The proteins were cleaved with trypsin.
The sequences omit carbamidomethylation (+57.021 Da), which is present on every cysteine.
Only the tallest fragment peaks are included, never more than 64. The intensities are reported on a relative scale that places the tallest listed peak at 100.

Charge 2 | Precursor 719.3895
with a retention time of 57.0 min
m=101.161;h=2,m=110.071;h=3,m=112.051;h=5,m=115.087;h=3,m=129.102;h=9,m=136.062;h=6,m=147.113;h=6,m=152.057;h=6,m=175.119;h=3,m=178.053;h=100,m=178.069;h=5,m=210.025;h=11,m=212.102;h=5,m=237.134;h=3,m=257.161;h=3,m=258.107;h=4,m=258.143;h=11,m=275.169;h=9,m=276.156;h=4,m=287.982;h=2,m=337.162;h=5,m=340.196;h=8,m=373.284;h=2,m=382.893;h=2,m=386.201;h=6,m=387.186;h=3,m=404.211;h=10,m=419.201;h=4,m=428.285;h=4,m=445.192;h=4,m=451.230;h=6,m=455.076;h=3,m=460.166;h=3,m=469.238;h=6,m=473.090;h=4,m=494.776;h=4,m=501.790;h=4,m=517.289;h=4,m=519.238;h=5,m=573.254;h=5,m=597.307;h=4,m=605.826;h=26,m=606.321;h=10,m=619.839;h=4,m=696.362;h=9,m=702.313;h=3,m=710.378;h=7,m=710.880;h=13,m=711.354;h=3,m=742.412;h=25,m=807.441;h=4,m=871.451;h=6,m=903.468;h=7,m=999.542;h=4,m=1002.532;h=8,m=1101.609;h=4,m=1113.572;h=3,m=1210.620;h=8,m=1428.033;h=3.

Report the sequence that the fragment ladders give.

Precursor record: m/z 719.3895 | charge 2+ | neutral mass 1436.764 Da.

y ions read from the C-terminal end; the starting point is water plus a proton (19.018):
y1 147.113: +128.095 = K
y2 276.156: +129.043 = E
y3 404.211: +128.055 = Q
y4 517.289: +113.078 = L/I
y6 742.412: +225.123 = a gap that could be P + Q
y7 871.451: +129.039 = E
y8 999.542: +128.091 = K
y9 1113.572: +114.030 = N
y10 1210.620: +97.048 = P
Last y ion to MH+: 227.15 = a gap that could be A + R, or K + V

What the steps support is [gap 227.15]PNKE[gap 225.123]LQEK; they leave the rest open. I and L are not distinguished.

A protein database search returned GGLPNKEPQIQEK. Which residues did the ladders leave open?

GGL weighs 227.127, for the gap of 227.15.
PQ weighs 225.111, for the gap of 225.123.
Calculated mass 1436.762 Da; observed 1436.764 Da.

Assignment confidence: secure, 99%
Fragment assignments:
129.102 → y(1)-H2O
147.113 → y(1)
258.143 → y(2)-H2O
276.156 → y(2)
340.196 → internal PNK
386.201 → y(3)-H2O
387.186 → y(3)-NH3
404.211 → y(3)
469.238 → internal PNKE
517.289 → y(4)
597.307 → y(10)-NH3++
605.826 → y(10)++
696.362 → b(7)
710.378 → prec-H2O++
710.880 → prec-NH3++
742.412 → y(6)
871.451 → y(7)
903.468 → b(9)-H2O
999.542 → y(8)
1113.572 → y(9)
1210.620 → y(10)